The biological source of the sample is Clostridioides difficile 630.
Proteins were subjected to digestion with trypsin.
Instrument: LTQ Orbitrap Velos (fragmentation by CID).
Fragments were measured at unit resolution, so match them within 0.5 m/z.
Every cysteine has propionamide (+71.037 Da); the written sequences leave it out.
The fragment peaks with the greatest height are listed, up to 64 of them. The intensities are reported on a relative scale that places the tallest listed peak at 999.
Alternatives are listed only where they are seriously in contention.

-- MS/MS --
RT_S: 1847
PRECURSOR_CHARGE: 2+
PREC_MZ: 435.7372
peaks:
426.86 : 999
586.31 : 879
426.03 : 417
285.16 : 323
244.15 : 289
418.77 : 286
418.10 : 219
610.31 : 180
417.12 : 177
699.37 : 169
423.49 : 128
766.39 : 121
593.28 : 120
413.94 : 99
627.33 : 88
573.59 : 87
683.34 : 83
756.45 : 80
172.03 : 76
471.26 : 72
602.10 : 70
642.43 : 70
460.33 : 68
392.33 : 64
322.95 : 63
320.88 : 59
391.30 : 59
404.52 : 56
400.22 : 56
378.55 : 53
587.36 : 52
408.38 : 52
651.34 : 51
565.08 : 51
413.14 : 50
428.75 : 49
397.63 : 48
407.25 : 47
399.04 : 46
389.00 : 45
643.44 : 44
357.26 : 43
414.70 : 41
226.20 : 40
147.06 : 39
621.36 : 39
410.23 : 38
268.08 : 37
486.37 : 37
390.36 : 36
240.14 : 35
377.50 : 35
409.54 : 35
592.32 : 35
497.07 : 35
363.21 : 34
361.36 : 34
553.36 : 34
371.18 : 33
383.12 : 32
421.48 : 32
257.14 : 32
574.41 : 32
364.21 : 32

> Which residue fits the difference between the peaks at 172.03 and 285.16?
It works out to 113.13, which fits leucine or isoleucine (L/I) (residue mass 113.08).

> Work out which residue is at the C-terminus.
K, that is, lysine.

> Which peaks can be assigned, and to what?
- 147.06: y(1)
- 172.03: b(2)
- 244.15: y(2)
- 257.14: a(3)
- 268.08: b(3)-NH3
- 285.16: b(3)
- 357.26: y(3)
- 383.12: b(4)-NH3
- 400.22: b(4)
- 426.86: p-H2O^2+
- 471.26: y(4)
- 586.31: y(5)
- 587.36: y(5) iso1
- 610.31: b(6)-NH3
- 627.33: b(6)
- 699.37: y(6)
- 756.45: y(7)

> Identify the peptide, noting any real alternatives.
NGIDNLPK
Certainty: firm, 99%
Other possibilities: none found

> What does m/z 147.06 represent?
You are looking at y(1) at m/z 147.06, which corresponds to the last residue (K), charge 1+.